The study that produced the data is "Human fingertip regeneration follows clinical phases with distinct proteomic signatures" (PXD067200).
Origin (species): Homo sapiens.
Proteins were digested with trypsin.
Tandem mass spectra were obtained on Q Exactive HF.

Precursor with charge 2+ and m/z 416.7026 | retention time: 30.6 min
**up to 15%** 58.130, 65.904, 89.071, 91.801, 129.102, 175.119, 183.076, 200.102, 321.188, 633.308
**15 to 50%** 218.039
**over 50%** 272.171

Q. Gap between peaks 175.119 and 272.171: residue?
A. With a residue mass of 97.053, proline (P) matches the gap of 97.052.

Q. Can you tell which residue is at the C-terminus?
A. Arginine, i.e. R.

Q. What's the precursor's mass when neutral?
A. Result 831.391 Da; calc: (m/z − 1.00728) × 2.

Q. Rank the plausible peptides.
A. AQM[+15.9949]VDPR 99%

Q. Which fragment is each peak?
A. 272.171 -> y2; 175.119 -> y1; 200.102 -> b2; 633.308 -> y5; 183.076 -> b2-NH3

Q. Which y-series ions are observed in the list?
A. y1, y2 and y5.

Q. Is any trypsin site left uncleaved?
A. Zero missed sites.

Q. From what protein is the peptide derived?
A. Matrix metalloproteinase-9 (MMP9, P14780), residues 639 to 645.

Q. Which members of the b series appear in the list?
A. b2.